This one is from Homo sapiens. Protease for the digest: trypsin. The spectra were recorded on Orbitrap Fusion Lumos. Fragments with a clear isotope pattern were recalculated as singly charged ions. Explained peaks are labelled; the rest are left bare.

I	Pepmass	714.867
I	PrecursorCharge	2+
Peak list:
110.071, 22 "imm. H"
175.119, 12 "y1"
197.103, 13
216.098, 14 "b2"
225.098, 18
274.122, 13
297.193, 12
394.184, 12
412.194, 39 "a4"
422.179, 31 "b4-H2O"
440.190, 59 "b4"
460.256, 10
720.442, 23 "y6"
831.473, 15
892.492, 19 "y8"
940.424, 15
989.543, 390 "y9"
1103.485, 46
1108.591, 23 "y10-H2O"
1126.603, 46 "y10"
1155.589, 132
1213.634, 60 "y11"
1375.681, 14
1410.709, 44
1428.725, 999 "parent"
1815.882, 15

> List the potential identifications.
SQSHPGDFVLSVR
ID confidence: confident, 99%

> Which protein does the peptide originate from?
Tyrosine-protein phosphatase non-receptor type 11 (PTPN11, Q06124), residues 140 to 152.